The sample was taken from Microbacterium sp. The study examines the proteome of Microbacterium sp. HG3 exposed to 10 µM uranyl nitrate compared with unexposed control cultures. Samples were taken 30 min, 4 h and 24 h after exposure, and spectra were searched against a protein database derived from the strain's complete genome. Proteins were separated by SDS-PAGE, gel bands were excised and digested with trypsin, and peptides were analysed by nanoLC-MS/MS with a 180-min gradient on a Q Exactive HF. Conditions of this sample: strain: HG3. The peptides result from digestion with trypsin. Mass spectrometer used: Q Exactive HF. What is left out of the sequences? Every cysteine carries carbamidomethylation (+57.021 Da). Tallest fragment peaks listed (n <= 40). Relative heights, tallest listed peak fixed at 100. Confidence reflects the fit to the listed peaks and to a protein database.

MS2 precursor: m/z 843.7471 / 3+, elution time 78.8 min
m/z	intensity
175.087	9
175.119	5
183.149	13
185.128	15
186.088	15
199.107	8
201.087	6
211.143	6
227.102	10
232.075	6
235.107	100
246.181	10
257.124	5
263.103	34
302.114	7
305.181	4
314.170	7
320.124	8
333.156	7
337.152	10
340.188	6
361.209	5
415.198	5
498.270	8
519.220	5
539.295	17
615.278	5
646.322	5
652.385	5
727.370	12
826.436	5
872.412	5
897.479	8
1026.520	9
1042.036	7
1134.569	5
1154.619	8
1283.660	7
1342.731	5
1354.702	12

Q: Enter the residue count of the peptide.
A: 22 residues.

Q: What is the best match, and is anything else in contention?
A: DFGQAEIDWLAEKEAVTQHDVK
ID confidence: 0.99

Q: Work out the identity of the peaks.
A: {"y2+": 246.18, "y3+": 361.21, "y4+": 498.27, "y6+": 727.37, "y7+": 826.44, "y8+": 897.48, "y9+": 1026.52, "y10+": 1154.62, "y11+": 1283.66, "y12+": 1354.70, "b2+": 263.10, "b3+": 320.12, "b5+": 519.22, "b3-H2O+": 302.11, "a2+": 235.11, "int(LA)": 185.13, "int(GQ)": 186.09, "int(AE)": 201.09, "int(GQA)": 257.12, "int(AEI)": 314.17, "int(FGQ)": 333.16, "int(IDW)": 415.20}

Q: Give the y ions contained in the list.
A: y2, y3, y4, y6, y7, y8, y9, y10, y11 and y12.